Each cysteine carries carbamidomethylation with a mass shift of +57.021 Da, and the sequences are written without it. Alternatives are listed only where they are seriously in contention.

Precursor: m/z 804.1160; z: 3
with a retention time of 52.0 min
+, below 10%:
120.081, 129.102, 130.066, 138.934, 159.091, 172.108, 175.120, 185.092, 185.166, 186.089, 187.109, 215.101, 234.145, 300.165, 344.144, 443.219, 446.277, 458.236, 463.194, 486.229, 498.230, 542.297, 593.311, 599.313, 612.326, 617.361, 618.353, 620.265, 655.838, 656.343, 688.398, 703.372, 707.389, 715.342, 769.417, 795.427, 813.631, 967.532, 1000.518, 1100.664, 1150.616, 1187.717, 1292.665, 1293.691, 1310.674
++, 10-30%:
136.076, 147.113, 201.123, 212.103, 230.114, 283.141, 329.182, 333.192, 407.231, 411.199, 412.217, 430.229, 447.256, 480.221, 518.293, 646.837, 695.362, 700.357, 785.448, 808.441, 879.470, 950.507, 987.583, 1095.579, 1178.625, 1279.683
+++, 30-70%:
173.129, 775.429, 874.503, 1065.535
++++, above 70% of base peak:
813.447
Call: DRVDITLPGQQSILVSAVANVSK, 99%
Explained intensity: 60%
Bonds covered: 17 of 22
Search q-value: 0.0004
From protein: Beta-xylosidase alpha-L-arabinofuranosidase 2-like (OLEA9_A062204, A0A8S0P6X0)
Protein's organism: Olea europaea
Measured neutral mass: 2409.326 Da
Order not fixed by the main ion series: D1-D4, P8-G9, N20-V21
Fragment annotation: 147.113 is y1 +K; 234.145 is y2 +S; 447.256 is y4 +NV; 518.293 is y5 +A; 617.361 is y6 +V; 688.398 is y7 +A; 775.429 is y8 +S; 874.503 is y9 +V; 987.583 is y10 +L; 1100.664 is y11 +I; 486.229 is b4; 599.313 is b5 +I; 300.165 is b5^2; 700.357 is b6 +T; 813.447 is b7 +L; 407.231 is b7^2; 967.532 is b9 +PG; 1095.579 is b10 +Q; 612.326 is b11^2 +Q; 1310.674 is b12 +S; 655.838 is b12^2; 129.102 is y1-18; 430.229 is y4-17; 795.427 is b7-18; 950.507 is b9-17; 1292.665 is b12-18; 646.837 is b12-18^2; 703.372 is b13-18^2; 458.236 is a4; 785.448 is a7; 173.129 is internal SI-28; 187.109 is internal VS; 201.123 is internal SI; 215.101 is internal VD; 283.141 is internal PGQ; 329.182 is internal QSI; 411.199 is internal PGQQ; 498.230 is internal PGQQS; 656.343 is b12^2 M+1

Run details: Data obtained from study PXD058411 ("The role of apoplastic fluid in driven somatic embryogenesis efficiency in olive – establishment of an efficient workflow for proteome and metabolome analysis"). Species sampled: Olea europaea subsp. europaea. Sample conditions: strain: cultivar Galega vulgar, embryogenic line; material: conditioned culture medium (secretome). The digestion used trypsin. Note that the instrument was Orbitrap Exploris 240.